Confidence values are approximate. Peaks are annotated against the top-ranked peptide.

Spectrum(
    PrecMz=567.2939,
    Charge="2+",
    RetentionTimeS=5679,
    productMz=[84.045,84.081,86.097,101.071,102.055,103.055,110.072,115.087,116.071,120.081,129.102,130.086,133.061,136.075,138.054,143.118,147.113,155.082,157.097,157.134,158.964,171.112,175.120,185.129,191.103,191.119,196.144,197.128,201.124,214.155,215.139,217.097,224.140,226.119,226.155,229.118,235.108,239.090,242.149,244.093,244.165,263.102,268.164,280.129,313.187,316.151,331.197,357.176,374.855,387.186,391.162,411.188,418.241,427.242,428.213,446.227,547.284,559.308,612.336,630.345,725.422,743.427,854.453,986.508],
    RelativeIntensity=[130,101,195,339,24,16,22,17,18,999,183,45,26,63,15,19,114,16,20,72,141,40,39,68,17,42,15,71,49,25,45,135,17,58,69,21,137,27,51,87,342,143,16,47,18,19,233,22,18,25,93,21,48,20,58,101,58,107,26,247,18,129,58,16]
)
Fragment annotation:
84.045	imm(Q-NH3)
84.081	imm(K-NH3)
86.097	imm(L/I)
101.071	imm(Q)
120.081	imm(F)
129.102	y1-H2O
130.086	y1-NH3
147.113	y1
157.134	int. LA-CO
185.129	int. LA
201.124	int. LD-CO
214.155	int. QL-CO
226.155	y2-H2O
229.118	int. LD
235.108	a2
242.149	int. QL
244.093	int. DQ
244.165	y2
263.102	b2
313.187	y3-H2O
316.151	int. LDS
331.197	y3
357.176	int. DQL
387.186	int. ALDS
391.162	b3
427.242	y8-H2O++
428.213	y4-H2O
446.227	y4
559.308	y5
612.336	y6-H2O
630.345	y6
725.422	y7-H2O
743.427	y7
854.453	y8-NH3
986.508	y9
Top hit: FDQLALDSPK (firm, 99%)
Mods: none; Formula: C51H80N12O17; Error: -2.8 ppm; Bond coverage: 9 of 9; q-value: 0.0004; Protein: Large ribosomal subunit protein eL18 (RPL18, Q07020); Organism: Homo sapiens

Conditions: Organism: Homo sapiens. Recorded for this sample: material: nuclear extract of leukemia cells; treatment: anti-BRD4 pull-down; extract: BRD4 immunopurification, on-bead digest. Peptides were produced with trypsin as the protease. Spectra were acquired by HCD fragmentation; the instrument was Q Exactive.